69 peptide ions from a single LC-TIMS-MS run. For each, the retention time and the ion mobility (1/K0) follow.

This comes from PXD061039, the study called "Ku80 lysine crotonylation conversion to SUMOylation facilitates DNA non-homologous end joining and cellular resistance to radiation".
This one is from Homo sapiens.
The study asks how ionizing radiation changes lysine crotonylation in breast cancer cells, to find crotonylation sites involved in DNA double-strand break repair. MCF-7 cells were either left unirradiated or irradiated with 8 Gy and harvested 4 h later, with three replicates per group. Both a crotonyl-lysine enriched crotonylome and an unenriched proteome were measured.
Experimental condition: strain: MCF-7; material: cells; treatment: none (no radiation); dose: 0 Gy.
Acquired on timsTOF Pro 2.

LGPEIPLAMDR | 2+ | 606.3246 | 49.8 min | 0.912
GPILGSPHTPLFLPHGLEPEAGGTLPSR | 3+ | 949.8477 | 58.8 min | 1.093
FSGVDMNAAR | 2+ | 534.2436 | 17.2 min | 0.860
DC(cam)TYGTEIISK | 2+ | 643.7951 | 24.5 min | 0.953
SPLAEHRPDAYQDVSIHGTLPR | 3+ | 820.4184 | 25.8 min | 0.967
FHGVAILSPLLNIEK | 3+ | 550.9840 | 67.2 min | 0.798
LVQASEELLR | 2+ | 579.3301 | 28.0 min | 0.922
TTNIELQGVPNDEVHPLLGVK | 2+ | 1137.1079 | 50.9 min | 1.280
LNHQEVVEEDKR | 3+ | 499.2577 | 2.2 min | 0.813
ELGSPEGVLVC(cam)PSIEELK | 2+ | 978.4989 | 62.4 min | 1.167
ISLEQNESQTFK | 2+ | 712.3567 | 22.8 min | 0.990
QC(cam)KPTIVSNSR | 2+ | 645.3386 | 2.4 min | 0.931
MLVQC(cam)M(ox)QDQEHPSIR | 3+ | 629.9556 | 14.8 min | 0.872
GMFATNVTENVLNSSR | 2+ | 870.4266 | 49.2 min | 1.096
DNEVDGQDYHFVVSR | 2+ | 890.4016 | 29.3 min | 1.109
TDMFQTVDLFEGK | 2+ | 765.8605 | 67.1 min | 1.028
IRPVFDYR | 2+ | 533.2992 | 20.5 min | 0.901
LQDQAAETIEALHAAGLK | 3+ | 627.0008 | 47.6 min | 0.937
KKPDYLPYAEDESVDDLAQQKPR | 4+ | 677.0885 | 31.3 min | 0.975
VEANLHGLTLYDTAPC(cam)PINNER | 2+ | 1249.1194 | 47.0 min | 1.325
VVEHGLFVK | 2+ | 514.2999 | 12.9 min | 0.878
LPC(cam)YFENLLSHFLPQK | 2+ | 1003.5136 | 82.9 min | 1.249
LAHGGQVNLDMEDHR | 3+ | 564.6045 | 10.7 min | 0.874
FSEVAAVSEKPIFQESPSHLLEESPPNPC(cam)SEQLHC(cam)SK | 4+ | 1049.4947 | 51.7 min | 1.157
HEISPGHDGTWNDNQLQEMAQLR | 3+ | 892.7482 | 40.6 min | 0.983
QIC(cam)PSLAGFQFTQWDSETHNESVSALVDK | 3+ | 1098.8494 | 71.7 min | 1.100
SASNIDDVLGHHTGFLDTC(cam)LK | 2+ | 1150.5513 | 50.3 min | 1.255
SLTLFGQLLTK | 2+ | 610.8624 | 68.2 min | 0.932
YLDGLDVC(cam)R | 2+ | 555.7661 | 30.7 min | 0.886
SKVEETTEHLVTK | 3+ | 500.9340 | 7.7 min | 0.795
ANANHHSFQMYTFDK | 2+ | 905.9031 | 17.1 min | 1.120
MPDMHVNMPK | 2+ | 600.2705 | 23.6 min | 0.924
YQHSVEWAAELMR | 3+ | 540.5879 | 40.5 min | 0.842
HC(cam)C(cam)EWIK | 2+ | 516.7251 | 6.5 min | 0.875
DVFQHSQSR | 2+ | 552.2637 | 2.7 min | 0.871
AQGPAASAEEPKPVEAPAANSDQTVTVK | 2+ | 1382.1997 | 22.4 min | 1.324
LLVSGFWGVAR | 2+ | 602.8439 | 60.9 min | 0.936
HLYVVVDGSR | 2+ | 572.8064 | 14.9 min | 0.893
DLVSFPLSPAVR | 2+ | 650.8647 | 63.9 min | 0.953
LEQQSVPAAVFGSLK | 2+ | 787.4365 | 52.2 min | 1.058
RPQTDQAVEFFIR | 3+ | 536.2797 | 40.3 min | 0.825
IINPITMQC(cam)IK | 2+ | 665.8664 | 45.4 min | 0.995
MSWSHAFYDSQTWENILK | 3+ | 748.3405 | 71.2 min | 0.901
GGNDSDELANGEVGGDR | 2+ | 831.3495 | 11.9 min | 1.030
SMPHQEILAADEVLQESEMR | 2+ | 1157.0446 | 53.4 min | 1.249
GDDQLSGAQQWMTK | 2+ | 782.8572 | 32.8 min | 1.024
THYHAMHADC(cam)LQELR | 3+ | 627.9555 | 10.6 min | 0.863
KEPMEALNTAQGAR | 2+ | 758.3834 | 11.3 min | 1.008
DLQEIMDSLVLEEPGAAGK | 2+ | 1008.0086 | 83.0 min | 1.277
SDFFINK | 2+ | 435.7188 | 40.6 min | 0.785
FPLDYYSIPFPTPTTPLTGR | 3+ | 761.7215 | 81.8 min | 0.926
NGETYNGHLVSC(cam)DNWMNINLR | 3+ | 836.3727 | 52.3 min | 0.941
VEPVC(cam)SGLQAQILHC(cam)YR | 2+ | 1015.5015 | 40.8 min | 1.272
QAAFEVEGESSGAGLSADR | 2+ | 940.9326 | 29.8 min | 1.115
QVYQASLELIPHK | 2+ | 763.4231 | 37.2 min | 1.075
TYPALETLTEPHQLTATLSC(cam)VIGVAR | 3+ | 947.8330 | 79.7 min | 1.048
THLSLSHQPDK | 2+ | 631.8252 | 4.0 min | 0.949
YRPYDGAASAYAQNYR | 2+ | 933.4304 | 19.0 min | 1.129
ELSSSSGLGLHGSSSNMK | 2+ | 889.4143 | 13.6 min | 1.133
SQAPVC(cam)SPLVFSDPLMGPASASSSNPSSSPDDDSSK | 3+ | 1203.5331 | 71.3 min | 1.097
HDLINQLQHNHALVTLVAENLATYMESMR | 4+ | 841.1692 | 83.3 min | 0.932
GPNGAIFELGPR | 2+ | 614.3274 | 40.8 min | 0.919
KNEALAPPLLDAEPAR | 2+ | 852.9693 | 35.8 min | 1.105
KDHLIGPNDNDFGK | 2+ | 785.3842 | 11.3 min | 1.013
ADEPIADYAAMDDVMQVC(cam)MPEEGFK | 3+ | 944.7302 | 77.3 min | 1.019
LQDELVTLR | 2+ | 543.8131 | 33.1 min | 0.893
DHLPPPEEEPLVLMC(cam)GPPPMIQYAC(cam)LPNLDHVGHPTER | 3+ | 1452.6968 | 77.3 min | 1.164
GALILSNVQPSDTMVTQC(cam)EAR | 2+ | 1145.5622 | 50.1 min | 1.262
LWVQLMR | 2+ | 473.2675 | 46.8 min | 0.822